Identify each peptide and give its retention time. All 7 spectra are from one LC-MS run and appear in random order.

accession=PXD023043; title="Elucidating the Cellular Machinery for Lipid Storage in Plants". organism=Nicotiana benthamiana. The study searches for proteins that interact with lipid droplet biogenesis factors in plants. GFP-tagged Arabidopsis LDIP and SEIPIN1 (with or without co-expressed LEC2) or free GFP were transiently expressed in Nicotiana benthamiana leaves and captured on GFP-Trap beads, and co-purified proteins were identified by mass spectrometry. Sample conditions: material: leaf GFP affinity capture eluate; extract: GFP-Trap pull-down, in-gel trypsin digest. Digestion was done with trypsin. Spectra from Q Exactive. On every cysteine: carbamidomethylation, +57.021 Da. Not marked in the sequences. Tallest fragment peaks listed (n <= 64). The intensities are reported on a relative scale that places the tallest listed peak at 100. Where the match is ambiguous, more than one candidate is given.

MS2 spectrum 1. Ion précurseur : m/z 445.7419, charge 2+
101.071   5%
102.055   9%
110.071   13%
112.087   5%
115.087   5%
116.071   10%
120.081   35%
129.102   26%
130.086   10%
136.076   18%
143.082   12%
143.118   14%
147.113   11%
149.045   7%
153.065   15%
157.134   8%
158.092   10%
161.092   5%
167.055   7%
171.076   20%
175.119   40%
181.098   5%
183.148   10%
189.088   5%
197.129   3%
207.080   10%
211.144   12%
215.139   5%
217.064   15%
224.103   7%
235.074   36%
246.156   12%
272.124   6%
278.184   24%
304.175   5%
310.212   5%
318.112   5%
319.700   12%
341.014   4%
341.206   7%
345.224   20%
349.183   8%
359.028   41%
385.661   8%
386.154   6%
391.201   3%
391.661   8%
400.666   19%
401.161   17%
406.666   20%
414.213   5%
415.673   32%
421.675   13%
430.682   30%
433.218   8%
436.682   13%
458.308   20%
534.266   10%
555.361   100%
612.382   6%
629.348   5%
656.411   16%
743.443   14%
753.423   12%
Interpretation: M(ox)STPIVAR (very strong)
Fragment ions:
101.071   5% [unassigned]
102.055   9% [unassigned]
110.071   13% [unassigned]
112.087   5% [imm R-NH3]
115.087   5% [unassigned]
116.071   10% [unassigned]
120.081   35% [unassigned]
129.102   26% [unassigned]
130.086   10% [unassigned]
136.076   18% [unassigned]
143.082   12% [unassigned]
143.118   14% [unassigned]
147.113   11% [unassigned]
149.045   7% [unassigned]
153.065   15% [unassigned]
157.134   8% [unassigned]
158.092   10% [y1-NH3]
161.092   5% [unassigned]
167.055   7% [unassigned]
171.076   20% [b2-CH4SO]
175.119   40% [y1]
181.098   5% [unassigned]
183.148   10% [unassigned]
189.088   5% [unassigned]
197.129   3% [unassigned]
207.080   10% [a2]
211.144   12% [unassigned]
215.139   5% [unassigned]
217.064   15% [b2-H2O]
224.103   7% [unassigned]
235.074   36% [b2]
246.156   12% [y2]
272.124   6% [b3-CH4SO]
278.184   24% [y5^2]
304.175   5% [unassigned]
310.212   5% [int PIV]
318.112   5% [b3-H2O]
319.700   12% [y6-H2O^2]
341.014   4% [unassigned]
341.206   7% [unassigned]
345.224   20% [y3]
349.183   8% [unassigned]
359.028   41% [unassigned]
385.661   8% [unassigned]
386.154   6% [unassigned]
391.201   3% [unassigned]
391.661   8% [unassigned]
400.666   19% [unassigned]
401.161   17% [unassigned]
406.666   20% [unassigned]
414.213   5% [unassigned]
415.673   32% [unassigned]
421.675   13% [unassigned]
430.682   30% [unassigned]
433.218   8% [unassigned]
436.682   13% [unassigned]
458.308   20% [y4]
534.266   10% [unassigned]
555.361   100% [y5]
612.382   6% [unassigned]
629.348   5% [unassigned]
656.411   16% [y6]
743.443   14% [y7]
753.423   12% [unassigned]
Retention time: 17.3 min

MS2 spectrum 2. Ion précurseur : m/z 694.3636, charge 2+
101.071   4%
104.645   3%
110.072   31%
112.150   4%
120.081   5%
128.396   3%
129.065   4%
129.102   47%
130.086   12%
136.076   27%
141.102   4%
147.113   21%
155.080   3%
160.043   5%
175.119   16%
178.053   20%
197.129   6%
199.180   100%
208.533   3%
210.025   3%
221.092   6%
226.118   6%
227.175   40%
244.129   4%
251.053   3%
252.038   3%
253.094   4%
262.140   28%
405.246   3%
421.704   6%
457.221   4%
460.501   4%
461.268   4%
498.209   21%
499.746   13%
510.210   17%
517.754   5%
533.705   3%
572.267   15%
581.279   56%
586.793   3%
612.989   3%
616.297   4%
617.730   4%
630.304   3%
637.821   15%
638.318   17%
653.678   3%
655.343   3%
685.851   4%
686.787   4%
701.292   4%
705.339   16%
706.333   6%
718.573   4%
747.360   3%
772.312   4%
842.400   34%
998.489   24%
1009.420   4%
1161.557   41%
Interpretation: IIYGVHDEAKDK (very strong)
Fragment ions:
101.071   4% [unassigned]
104.645   3% [unassigned]
110.072   31% [imm H]
112.150   4% [unassigned]
120.081   5% [unassigned]
128.396   3% [unassigned]
129.065   4% [unassigned]
129.102   47% [y1-H2O]
130.086   12% [y1-NH3]
136.076   27% [imm Y]
141.102   4% [unassigned]
147.113   21% [y1]
155.080   3% [unassigned]
160.043   5% [unassigned]
175.119   16% [unassigned]
178.053   20% [unassigned]
197.129   6% [unassigned]
199.180   100% [a2]
208.533   3% [unassigned]
210.025   3% [unassigned]
221.092   6% [int YG]
226.118   6% [unassigned]
227.175   40% [b2]
244.129   4% [y2-H2O]
251.053   3% [unassigned]
252.038   3% [unassigned]
253.094   4% [int HD]
262.140   28% [y2]
405.246   3% [unassigned]
421.704   6% [y7^2]
457.221   4% [int YGVH]
460.501   4% [unassigned]
461.268   4% [y4]
498.209   21% [unassigned]
499.746   13% [b9^2]
510.210   17% [unassigned]
517.754   5% [unassigned]
533.705   3% [unassigned]
572.267   15% [y10-H2O^2]
581.279   56% [y10^2]
586.793   3% [unassigned]
612.989   3% [unassigned]
616.297   4% [unassigned]
617.730   4% [unassigned]
630.304   3% [unassigned]
637.821   15% [y11^2]
638.318   17% [y11^2 13C]
653.678   3% [unassigned]
655.343   3% [unassigned]
685.851   4% [precursor-NH3^2]
686.787   4% [unassigned]
701.292   4% [unassigned]
705.339   16% [y6]
706.333   6% [unassigned]
718.573   4% [unassigned]
747.360   3% [unassigned]
772.312   4% [unassigned]
842.400   34% [y7]
998.489   24% [b9]
1009.420   4% [unassigned]
1161.557   41% [y10]
Retention time: 16.9 min

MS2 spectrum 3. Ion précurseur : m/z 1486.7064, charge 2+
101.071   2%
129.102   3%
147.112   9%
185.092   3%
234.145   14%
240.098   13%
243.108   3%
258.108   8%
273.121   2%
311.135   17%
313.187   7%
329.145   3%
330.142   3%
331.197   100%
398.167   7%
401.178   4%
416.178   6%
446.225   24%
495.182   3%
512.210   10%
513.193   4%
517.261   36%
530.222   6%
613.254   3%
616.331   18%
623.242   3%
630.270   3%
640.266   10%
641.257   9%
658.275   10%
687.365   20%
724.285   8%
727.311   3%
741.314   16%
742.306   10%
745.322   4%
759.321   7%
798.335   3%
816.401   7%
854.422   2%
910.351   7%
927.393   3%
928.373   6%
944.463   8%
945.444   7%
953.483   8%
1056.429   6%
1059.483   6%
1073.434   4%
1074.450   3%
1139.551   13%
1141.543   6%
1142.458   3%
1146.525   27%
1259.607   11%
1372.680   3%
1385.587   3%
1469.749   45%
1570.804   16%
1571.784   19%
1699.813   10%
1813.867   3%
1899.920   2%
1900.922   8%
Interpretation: EQASNQTGEQSLETPLLSDQEAVADPSK (very strong)
Fragment ions:
101.071   2% [imm Q]
129.102   3% [y1-H2O]
147.112   9% [y1]
185.092   3% [int PS]
234.145   14% [y2]
240.098   13% [b2-H2O]
243.108   3% [int NQ]
258.108   8% [b2]
273.121   2% [int ASN]
311.135   17% [b3-H2O]
313.187   7% [y3-H2O]
329.145   3% [b3]
330.142   3% [int SNQ]
331.197   100% [y3]
398.167   7% [b4-H2O]
401.178   4% [int QASN]
416.178   6% [b4]
446.225   24% [y4]
495.182   3% [unassigned]
512.210   10% [b5-H2O]
513.193   4% [b5-NH3]
517.261   36% [y5]
530.222   6% [b5]
613.254   3% [unassigned]
616.331   18% [y6]
623.242   3% [unassigned]
630.270   3% [unassigned]
640.266   10% [b6-H2O]
641.257   9% [b6-NH3]
658.275   10% [b6]
687.365   20% [y7]
724.285   8% [unassigned]
727.311   3% [unassigned]
741.314   16% [b7-H2O]
742.306   10% [b7-NH3]
745.322   4% [unassigned]
759.321   7% [b7]
798.335   3% [b8-H2O]
816.401   7% [y8]
854.422   2% [unassigned]
910.351   7% [unassigned]
927.393   3% [b9-H2O]
928.373   6% [b9-NH3]
944.463   8% [y9]
945.444   7% [unassigned]
953.483   8% [unassigned]
1056.429   6% [b10-NH3]
1059.483   6% [y10]
1073.434   4% [b10]
1074.450   3% [unassigned]
1139.551   13% [unassigned]
1141.543   6% [unassigned]
1142.458   3% [b11-H2O]
1146.525   27% [y11]
1259.607   11% [y12]
1372.680   3% [y13]
1385.587   3% [b13-NH3]
1469.749   45% [y14]
1570.804   16% [y15]
1571.784   19% [unassigned]
1699.813   10% [y16]
1813.867   3% [unassigned]
1899.920   2% [y18]
1900.922   8% [unassigned]
Retention time: 40.9 min

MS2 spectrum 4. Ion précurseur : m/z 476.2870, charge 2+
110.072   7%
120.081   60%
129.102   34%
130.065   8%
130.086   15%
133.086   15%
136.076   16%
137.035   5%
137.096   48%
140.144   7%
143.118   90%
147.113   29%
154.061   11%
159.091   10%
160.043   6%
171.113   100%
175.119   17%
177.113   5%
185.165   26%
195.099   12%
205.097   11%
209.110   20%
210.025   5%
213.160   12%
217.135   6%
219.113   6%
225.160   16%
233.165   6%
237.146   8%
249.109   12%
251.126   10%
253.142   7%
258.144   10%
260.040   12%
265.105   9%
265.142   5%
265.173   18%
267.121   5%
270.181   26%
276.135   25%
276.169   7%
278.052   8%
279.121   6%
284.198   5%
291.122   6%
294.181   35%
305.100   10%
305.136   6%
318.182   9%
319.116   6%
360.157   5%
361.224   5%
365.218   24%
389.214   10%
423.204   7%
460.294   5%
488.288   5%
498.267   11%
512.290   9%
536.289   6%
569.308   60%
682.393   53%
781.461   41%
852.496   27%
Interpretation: VAVLGFAFK (very strong)
Fragment ions:
110.072   7% [unassigned]
120.081   60% [imm F]
129.102   34% [y1-H2O]
130.065   8% [unassigned]
130.086   15% [y1-NH3]
133.086   15% [unassigned]
136.076   16% [unassigned]
137.035   5% [unassigned]
137.096   48% [unassigned]
140.144   7% [unassigned]
143.118   90% [a2]
147.113   29% [y1]
154.061   11% [unassigned]
159.091   10% [unassigned]
160.043   6% [unassigned]
171.113   100% [b2]
175.119   17% [unassigned]
177.113   5% [unassigned]
185.165   26% [int VL-CO]
195.099   12% [unassigned]
205.097   11% [int GF]
209.110   20% [unassigned]
210.025   5% [unassigned]
213.160   12% [int VL]
217.135   6% [unassigned]
219.113   6% [int FA]
225.160   16% [unassigned]
233.165   6% [unassigned]
237.146   8% [unassigned]
249.109   12% [unassigned]
251.126   10% [unassigned]
253.142   7% [unassigned]
258.144   10% [unassigned]
260.040   12% [unassigned]
265.105   9% [unassigned]
265.142   5% [unassigned]
265.173   18% [unassigned]
267.121   5% [unassigned]
270.181   26% [b3]
276.135   25% [int GFA]
276.169   7% [y2-H2O]
278.052   8% [unassigned]
279.121   6% [unassigned]
284.198   5% [int AVL]
291.122   6% [unassigned]
294.181   35% [y2]
305.100   10% [unassigned]
305.136   6% [unassigned]
318.182   9% [int LGF]
319.116   6% [unassigned]
360.157   5% [unassigned]
361.224   5% [unassigned]
365.218   24% [y3]
389.214   10% [unassigned]
423.204   7% [int GFAF]
460.294   5% [unassigned]
488.288   5% [unassigned]
498.267   11% [unassigned]
512.290   9% [y4]
536.289   6% [unassigned]
569.308   60% [y5]
682.393   53% [y6]
781.461   41% [y7]
852.496   27% [y8]
Retention time: 47.2 min

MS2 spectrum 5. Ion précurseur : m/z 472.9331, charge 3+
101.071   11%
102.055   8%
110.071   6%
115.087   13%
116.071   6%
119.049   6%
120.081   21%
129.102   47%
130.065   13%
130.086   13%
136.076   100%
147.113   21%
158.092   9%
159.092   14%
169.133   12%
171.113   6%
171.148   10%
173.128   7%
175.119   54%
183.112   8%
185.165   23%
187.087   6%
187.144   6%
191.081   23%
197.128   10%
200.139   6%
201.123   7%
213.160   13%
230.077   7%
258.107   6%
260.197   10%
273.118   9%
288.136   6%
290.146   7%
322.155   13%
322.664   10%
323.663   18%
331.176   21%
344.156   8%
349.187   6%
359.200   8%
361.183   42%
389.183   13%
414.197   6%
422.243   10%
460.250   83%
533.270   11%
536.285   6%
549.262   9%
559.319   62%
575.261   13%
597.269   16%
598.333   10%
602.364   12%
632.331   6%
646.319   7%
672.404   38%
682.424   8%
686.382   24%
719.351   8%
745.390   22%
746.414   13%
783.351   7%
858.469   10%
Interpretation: YKQEPVLVVADR (very strong)
Fragment ions:
101.071   11% [imm Q]
102.055   8% [imm E]
110.071   6% [unassigned]
115.087   13% [unassigned]
116.071   6% [unassigned]
119.049   6% [unassigned]
120.081   21% [unassigned]
129.102   47% [unassigned]
130.065   13% [unassigned]
130.086   13% [unassigned]
136.076   100% [imm Y]
147.113   21% [unassigned]
158.092   9% [y1-NH3]
159.092   14% [unassigned]
169.133   12% [int PV-CO]
171.113   6% [int VA]
171.148   10% [unassigned]
173.128   7% [unassigned]
175.119   54% [y1]
183.112   8% [unassigned]
185.165   23% [int VL-CO]
187.087   6% [unassigned]
187.144   6% [unassigned]
191.081   23% [unassigned]
197.128   10% [int PV]
200.139   6% [unassigned]
201.123   7% [unassigned]
213.160   13% [int VL]
230.077   7% [unassigned]
258.107   6% [int QE]
260.197   10% [unassigned]
273.118   9% [y2-NH3]
288.136   6% [unassigned]
290.146   7% [y2]
322.155   13% [unassigned]
322.664   10% [unassigned]
323.663   18% [b5^2]
331.176   21% [unassigned]
344.156   8% [y3-NH3]
349.187   6% [unassigned]
359.200   8% [unassigned]
361.183   42% [y3]
389.183   13% [unassigned]
414.197   6% [unassigned]
422.243   10% [unassigned]
460.250   83% [y4]
533.270   11% [unassigned]
536.285   6% [unassigned]
549.262   9% [b4]
559.319   62% [y5]
575.261   13% [unassigned]
597.269   16% [unassigned]
598.333   10% [unassigned]
602.364   12% [unassigned]
632.331   6% [unassigned]
646.319   7% [b5]
672.404   38% [y6]
682.424   8% [unassigned]
686.382   24% [unassigned]
719.351   8% [unassigned]
745.390   22% [b6]
746.414   13% [unassigned]
783.351   7% [unassigned]
858.469   10% [b7]
Retention time: 26.6 min

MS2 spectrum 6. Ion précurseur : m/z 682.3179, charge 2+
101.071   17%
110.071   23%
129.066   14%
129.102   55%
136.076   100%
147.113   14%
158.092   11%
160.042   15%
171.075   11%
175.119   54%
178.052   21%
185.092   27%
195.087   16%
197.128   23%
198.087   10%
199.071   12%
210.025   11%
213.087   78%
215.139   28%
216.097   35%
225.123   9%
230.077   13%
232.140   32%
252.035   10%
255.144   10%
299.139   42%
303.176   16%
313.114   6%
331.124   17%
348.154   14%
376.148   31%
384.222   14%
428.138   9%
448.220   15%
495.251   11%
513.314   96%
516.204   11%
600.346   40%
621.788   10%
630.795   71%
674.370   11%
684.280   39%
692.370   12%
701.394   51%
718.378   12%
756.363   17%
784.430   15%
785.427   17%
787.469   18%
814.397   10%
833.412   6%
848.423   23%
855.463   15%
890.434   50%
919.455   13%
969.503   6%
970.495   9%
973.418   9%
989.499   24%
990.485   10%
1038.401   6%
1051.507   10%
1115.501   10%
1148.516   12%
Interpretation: TNDNAM(ox)TSPLAGR (very strong)
Fragment ions:
101.071   17% [unassigned]
110.071   23% [unassigned]
129.066   14% [unassigned]
129.102   55% [unassigned]
136.076   100% [unassigned]
147.113   14% [unassigned]
158.092   11% [y1-NH3]
160.042   15% [unassigned]
171.075   11% [unassigned]
175.119   54% [y1]
178.052   21% [unassigned]
185.092   27% [unassigned]
195.087   16% [unassigned]
197.128   23% [unassigned]
198.087   10% [b2-H2O]
199.071   12% [b2-NH3]
210.025   11% [unassigned]
213.087   78% [unassigned]
215.139   28% [unassigned]
216.097   35% [b2]
225.123   9% [unassigned]
230.077   13% [unassigned]
232.140   32% [y2]
252.035   10% [unassigned]
255.144   10% [unassigned]
299.139   42% [unassigned]
303.176   16% [y3]
313.114   6% [b3-H2O]
331.124   17% [b3]
348.154   14% [unassigned]
376.148   31% [unassigned]
384.222   14% [unassigned]
428.138   9% [b4-NH3]
448.220   15% [unassigned]
495.251   11% [unassigned]
513.314   96% [y5]
516.204   11% [b5]
600.346   40% [y6]
621.788   10% [unassigned]
630.795   71% [unassigned]
674.370   11% [unassigned]
684.280   39% [unassigned]
692.370   12% [unassigned]
701.394   51% [y7]
718.378   12% [unassigned]
756.363   17% [unassigned]
784.430   15% [y8-CH4SO]
785.427   17% [unassigned]
787.469   18% [unassigned]
814.397   10% [unassigned]
833.412   6% [unassigned]
848.423   23% [y8]
855.463   15% [y9-CH4SO]
890.434   50% [unassigned]
919.455   13% [unassigned]
969.503   6% [y10-CH4SO]
970.495   9% [unassigned]
973.418   9% [unassigned]
989.499   24% [unassigned]
990.485   10% [unassigned]
1038.401   6% [unassigned]
1051.507   10% [unassigned]
1115.501   10% [unassigned]
1148.516   12% [unassigned]
Retention time: 19.4 min

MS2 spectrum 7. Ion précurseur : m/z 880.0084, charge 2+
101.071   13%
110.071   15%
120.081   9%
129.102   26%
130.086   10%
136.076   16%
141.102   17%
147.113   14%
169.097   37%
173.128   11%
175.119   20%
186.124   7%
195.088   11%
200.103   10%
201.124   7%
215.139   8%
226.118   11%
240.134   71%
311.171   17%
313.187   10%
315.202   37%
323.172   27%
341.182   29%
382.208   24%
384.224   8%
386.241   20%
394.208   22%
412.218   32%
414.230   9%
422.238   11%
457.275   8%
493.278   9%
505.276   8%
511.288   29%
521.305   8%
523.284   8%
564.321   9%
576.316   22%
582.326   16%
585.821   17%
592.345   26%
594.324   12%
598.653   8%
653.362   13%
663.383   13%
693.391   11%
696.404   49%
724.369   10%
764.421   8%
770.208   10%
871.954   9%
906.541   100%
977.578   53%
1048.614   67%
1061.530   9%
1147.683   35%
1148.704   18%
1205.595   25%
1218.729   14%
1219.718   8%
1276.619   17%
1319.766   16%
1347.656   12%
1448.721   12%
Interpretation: SIPAATAVAAPIPAAAAPAK (very strong)
Fragment ions:
101.071   13% [unassigned]
110.071   15% [unassigned]
120.081   9% [unassigned]
129.102   26% [y1-H2O]
130.086   10% [y1-NH3]
136.076   16% [unassigned]
141.102   17% [int PA-CO]
147.113   14% [y1]
169.097   37% [int PA]
173.128   11% [a2]
175.119   20% [unassigned]
186.124   7% [unassigned]
195.088   11% [unassigned]
200.103   10% [unassigned]
201.124   7% [b2]
215.139   8% [unassigned]
226.118   11% [unassigned]
240.134   71% [int PAA]
311.171   17% [int PAAA]
313.187   10% [int AVAA]
315.202   37% [y3]
323.172   27% [unassigned]
341.182   29% [int PAAT]
382.208   24% [int PAAAA]
384.224   8% [unassigned]
386.241   20% [y4]
394.208   22% [unassigned]
412.218   32% [int PAATA]
414.230   9% [unassigned]
422.238   11% [b5-H2O]
457.275   8% [y5]
493.278   9% [unassigned]
505.276   8% [unassigned]
511.288   29% [y6-NH3]
521.305   8% [int PIPAAA]
523.284   8% [b6-H2O]
564.321   9% [unassigned]
576.316   22% [unassigned]
582.326   16% [y7-NH3]
585.821   17% [unassigned]
592.345   26% [unassigned]
594.324   12% [b7-H2O]
598.653   8% [unassigned]
653.362   13% [unassigned]
663.383   13% [unassigned]
693.391   11% [b8-H2O]
696.404   49% [y8]
724.369   10% [unassigned]
764.421   8% [unassigned]
770.208   10% [unassigned]
871.954   9% [unassigned]
906.541   100% [y10]
977.578   53% [y11]
1048.614   67% [y12]
1061.530   9% [unassigned]
1147.683   35% [y13]
1148.704   18% [unassigned]
1205.595   25% [unassigned]
1218.729   14% [y14]
1219.718   8% [unassigned]
1276.619   17% [unassigned]
1319.766   16% [y15]
1347.656   12% [unassigned]
1448.721   12% [unassigned]
Retention time: 35.0 min